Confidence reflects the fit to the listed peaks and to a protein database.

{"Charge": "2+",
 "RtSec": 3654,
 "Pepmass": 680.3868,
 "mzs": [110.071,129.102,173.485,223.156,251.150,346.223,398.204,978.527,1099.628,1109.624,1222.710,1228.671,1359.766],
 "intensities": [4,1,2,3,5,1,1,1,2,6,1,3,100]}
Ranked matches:
* HLLELEKVHEL (confidence 0.99)
Modified residues: none
Calculated mass: 1358.7558 Da
Bonds covered: 5 of 10
Precursor neutral mass: 1358.759 Da
Residues the ladder does not order: L3-V8
Interpreted peaks:
imm. H 110.071
a(2)+ 223.156
b(2)+ 251.150
b(3)-H2O+ 346.223
y(3)+ 398.204
y(8)-H2O+ 978.527
b(9)+ 1099.628
y(9)+ 1109.624
y(10)+ 1222.710
b(10)+ 1228.671
parent+ 1359.766

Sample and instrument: The sample is from Homo sapiens. Experimental condition: run type: fraction series; strain: SK-N-MC expressing HLA-A*02:01; material: cells; health: Ewing sarcoma; treatment: untreated; extract: HLA class I peptides (bb7.2 immunoprecipitation); fraction: 4. There was no protease digestion in this experiment. The instrument was Orbitrap Fusion.